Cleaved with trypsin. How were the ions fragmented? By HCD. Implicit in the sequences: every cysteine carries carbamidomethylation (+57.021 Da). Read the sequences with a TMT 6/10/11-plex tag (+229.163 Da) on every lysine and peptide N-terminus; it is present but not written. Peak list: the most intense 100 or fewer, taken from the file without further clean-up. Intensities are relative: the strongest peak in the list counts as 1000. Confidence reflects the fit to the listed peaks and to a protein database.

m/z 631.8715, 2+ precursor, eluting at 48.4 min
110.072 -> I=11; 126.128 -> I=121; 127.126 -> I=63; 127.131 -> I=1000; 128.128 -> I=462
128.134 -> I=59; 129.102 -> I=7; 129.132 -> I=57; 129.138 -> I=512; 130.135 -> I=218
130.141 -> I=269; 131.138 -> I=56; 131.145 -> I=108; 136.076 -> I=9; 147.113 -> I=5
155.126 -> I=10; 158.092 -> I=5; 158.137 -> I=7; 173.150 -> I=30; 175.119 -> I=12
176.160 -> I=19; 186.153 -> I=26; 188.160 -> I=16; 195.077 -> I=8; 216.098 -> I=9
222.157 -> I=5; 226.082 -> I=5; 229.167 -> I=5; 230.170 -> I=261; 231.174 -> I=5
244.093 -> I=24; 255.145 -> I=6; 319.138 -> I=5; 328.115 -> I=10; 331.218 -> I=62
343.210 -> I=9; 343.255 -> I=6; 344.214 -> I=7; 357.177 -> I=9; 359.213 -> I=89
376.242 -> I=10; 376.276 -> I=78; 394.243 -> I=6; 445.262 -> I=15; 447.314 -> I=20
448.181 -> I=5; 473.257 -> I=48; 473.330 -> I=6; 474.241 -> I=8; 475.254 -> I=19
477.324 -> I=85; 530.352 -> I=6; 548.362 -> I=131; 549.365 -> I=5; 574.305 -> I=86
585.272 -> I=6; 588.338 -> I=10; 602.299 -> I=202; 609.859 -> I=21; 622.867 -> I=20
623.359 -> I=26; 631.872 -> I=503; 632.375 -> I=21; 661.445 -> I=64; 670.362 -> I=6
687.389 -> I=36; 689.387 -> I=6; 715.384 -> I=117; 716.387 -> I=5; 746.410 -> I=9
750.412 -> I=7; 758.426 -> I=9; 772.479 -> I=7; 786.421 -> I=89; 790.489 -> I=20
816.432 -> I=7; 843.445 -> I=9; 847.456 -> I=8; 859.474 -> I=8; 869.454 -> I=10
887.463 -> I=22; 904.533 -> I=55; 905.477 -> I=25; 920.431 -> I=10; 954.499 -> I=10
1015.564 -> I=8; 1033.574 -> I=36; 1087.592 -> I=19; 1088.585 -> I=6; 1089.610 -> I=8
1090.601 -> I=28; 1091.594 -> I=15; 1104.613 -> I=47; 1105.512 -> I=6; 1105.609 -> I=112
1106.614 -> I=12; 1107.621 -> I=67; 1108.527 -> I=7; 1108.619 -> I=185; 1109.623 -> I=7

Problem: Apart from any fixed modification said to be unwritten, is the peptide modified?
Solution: No.

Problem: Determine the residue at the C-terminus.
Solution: Lysine, i.e. K.

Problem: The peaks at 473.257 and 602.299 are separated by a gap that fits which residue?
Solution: Subtraction gives 129.042, which matches the residue mass of glutamate (E) (129.043).

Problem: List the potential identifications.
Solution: ENEIATK [high, 99%]

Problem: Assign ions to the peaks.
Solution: reporter at 126.128 | reporter at 127.126 | reporter at 127.131 | reporter at 128.128 | reporter at 128.134 | reporter at 129.132 | reporter at 129.138 | reporter at 130.135 | reporter at 130.141 | reporter at 131.138 | reporter at 131.145 | internal NE-CO at 216.098 | internal NE-H2O at 226.082 | cleaved tag at 230.170 | cleaved tag isotope at 231.174 | internal NE at 244.093 | a1 at 331.218 | internal NEI at 357.177 | b1 at 359.213 | y1 at 376.276 | a2 at 445.262 | b2 at 473.257 | y2 at 477.324 | y3-H2O at 530.352 | y3 at 548.362 | y3 isotope at 549.365 | a3 at 574.305 | b3-NH3 at 585.272 | b3 at 602.299 | parent-H2O++ at 622.867 | parent-NH3++ at 623.359 | parent++ at 631.872 | parent++ isotope at 632.375 | y4 at 661.445 | a4 at 687.389 | b4 at 715.384 | b4 isotope at 716.387 | a5 at 758.426 | y5-H2O at 772.479 | b5 at 786.421 | y5 at 790.489 | a6 at 859.474 | b6-H2O at 869.454 | b6 at 887.463 | y6 at 904.533

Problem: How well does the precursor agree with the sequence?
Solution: Calculation gives m/z 631.8715, hence an error of +0.1 ppm.